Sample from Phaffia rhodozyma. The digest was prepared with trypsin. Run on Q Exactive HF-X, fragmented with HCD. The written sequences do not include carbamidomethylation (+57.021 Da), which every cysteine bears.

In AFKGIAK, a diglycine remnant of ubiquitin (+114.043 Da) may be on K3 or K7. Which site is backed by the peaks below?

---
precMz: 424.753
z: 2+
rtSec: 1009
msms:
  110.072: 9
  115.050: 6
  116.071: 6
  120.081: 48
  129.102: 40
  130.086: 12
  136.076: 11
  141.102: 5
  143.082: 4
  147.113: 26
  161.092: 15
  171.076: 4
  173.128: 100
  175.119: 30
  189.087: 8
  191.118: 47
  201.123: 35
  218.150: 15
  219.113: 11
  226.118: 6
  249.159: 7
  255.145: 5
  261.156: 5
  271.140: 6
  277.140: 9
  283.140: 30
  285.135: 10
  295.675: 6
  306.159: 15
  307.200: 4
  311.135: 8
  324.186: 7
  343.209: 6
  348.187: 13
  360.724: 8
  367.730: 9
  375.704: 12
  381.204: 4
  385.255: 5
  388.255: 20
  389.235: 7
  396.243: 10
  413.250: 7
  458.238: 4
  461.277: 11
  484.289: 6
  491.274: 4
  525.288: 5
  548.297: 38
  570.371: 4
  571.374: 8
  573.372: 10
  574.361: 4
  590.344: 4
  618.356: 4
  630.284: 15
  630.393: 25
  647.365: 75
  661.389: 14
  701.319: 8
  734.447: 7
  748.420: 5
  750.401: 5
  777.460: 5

A modification at K3 accounts for y1 at 147.113, y2 at 218.150 and y4 at 388.255, whereas one at K7 does not. The peptide is AFK[GG]GIAK, with the modification on K3.

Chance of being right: 0.99
Assigned peaks: y1 at 147.113, y2 at 218.150, y4 at 388.255, y5 at 630.393, y6 at 777.460, y6++ at 389.235, b2 at 219.113, y1-H2O at 129.102, y1-NH3 at 130.086, y2-NH3 at 201.123, a2 at 191.118, int K[GG]GI at 413.250, int K[GG]GIA at 484.289, F immonium at 120.081